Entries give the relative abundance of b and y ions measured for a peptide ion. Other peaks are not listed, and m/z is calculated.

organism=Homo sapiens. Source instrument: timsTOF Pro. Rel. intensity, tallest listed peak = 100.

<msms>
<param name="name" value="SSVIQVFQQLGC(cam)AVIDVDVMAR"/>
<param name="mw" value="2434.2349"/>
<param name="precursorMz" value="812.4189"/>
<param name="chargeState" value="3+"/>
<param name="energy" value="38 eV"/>
<mz>591.292 614.351 690.360 918.471 1088.577</mz>
<intensity>52 70 100 91 71</intensity>
<label>"y5+" "b6+" "y6+" "y8+" "y10+"</label>
</msms>

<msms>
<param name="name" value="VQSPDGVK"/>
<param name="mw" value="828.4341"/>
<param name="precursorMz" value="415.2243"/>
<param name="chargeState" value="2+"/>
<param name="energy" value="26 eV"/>
<mz>303.203 418.230 515.282 584.267 602.314 730.373</mz>
<intensity>66 69 11 79 100 32</intensity>
<label>"y3+" "y4+" "y5+" "b6+" "y6+" "y7+"</label>
</msms>

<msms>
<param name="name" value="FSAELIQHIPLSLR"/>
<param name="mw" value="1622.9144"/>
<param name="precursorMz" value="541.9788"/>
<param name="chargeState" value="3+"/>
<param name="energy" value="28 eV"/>
<mz>463.740 520.282 538.832 585.372 595.374 695.414 698.456 738.930 789.414 835.515 926.473 963.573 1076.657</mz>
<intensity>75 28 76 100 58 59 70 44 64 37 38 37 34</intensity>
<label>"b8++" "b9++" "y9++" "y5+" "y10++" "y12++" "y6+" "y13++" "b7+" "y7+" "b8+" "y8+" "y9+"</label>
</msms>

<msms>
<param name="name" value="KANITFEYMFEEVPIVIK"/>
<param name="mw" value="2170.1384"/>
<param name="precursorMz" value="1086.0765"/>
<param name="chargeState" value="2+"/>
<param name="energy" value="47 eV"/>
<mz>260.197 314.182 359.265 427.266 528.314 569.402 668.471 675.382 797.513 804.425 926.556 967.488 1098.529 1602.751 1643.839</mz>
<intensity>53 48 40 100 43 71 52 80 62 41 36 39 37 23 27</intensity>
<label>"y2+" "b3+" "y3+" "b4+" "b5+" "y5+" "y6+" "b6+" "y7+" "b7+" "y8+" "b8+" "b9+" "b13+" "y13+"</label>
</msms>

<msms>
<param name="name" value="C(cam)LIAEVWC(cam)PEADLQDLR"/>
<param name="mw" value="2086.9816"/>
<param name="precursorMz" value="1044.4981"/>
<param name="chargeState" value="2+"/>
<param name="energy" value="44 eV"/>
<mz>387.206 458.243 644.373 686.354 759.400 830.437 1032.464 1056.532 1216.563 1402.642</mz>
<intensity>60 100 61 47 47 66 57 26 42 36</intensity>
<label>"b3+" "b4+" "y5+" "b6+" "y6+" "y7+" "b8+" "y9+" "y10+" "y11+"</label>
</msms>

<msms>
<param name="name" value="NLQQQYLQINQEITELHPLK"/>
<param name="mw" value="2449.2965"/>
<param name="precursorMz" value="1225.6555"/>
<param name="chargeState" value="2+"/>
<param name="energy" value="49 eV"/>
<mz>494.309 607.393 612.310 1321.711 1434.795</mz>
<intensity>92 82 100 93 89</intensity>
<label>"y4+" "y5+" "b5+" "y11+" "y12+"</label>
</msms>